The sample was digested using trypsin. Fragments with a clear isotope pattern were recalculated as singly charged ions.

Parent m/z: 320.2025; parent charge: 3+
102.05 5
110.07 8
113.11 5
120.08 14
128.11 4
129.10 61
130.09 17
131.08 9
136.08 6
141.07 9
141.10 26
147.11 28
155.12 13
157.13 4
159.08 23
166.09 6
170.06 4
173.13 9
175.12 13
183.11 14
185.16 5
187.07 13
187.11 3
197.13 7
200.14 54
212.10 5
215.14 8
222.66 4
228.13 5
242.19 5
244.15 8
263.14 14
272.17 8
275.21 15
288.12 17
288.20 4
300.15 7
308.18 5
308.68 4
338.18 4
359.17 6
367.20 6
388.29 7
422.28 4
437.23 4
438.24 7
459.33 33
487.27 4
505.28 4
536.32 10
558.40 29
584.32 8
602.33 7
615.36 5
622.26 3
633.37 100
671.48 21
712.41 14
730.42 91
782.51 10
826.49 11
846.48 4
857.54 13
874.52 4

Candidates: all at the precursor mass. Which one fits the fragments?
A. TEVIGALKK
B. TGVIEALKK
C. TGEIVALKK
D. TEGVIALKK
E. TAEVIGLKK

C. Matched b and y ions: 5 for A, 6 for B, 9 for C, 7 for D and 5 for E.

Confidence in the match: 0.95
Annotated peaks:
  102.05 imm(E)
  129.10 y1-18
  130.09 y1-17
  131.08 a2
  141.07 b2-18
  147.11 y1
  159.08 b2
  275.21 y2
  288.12 b3
  300.15 internal GEI
  388.29 y3
  459.33 y4
  558.40 y5
  671.48 y6
  782.51 y7-18
  857.54 y8